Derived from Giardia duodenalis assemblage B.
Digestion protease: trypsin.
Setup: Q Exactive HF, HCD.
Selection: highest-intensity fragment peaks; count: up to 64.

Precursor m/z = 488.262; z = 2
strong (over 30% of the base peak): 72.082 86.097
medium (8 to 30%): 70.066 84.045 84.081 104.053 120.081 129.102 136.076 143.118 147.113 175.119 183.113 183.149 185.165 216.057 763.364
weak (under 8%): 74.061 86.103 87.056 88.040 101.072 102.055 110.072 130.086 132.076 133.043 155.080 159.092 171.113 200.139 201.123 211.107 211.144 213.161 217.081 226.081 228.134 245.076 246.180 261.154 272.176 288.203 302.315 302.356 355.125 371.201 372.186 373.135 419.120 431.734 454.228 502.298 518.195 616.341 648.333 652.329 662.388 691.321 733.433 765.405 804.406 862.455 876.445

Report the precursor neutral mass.
974.509 Da = 2 × (m/z − 1.00728).

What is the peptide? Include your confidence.
VLDGMDVVK
Reliability: 99%
Alternatives: none found

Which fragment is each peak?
[(72.08, "immonium V"), (84.08, "immonium K-NH3"), (86.10, "immonium L/I"), (88.04, "immonium D"), (104.05, "immonium M"), (129.10, "y1-H2O"), (130.09, "y1-NH3"), (147.11, "y1"), (185.17, "a2"), (213.16, "b2"), (246.18, "y2"), (419.12, "internal DGMD"), (648.33, "y6"), (763.36, "y7"), (876.45, "y8")]

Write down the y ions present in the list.
y1, y2, y6, y7 and y8.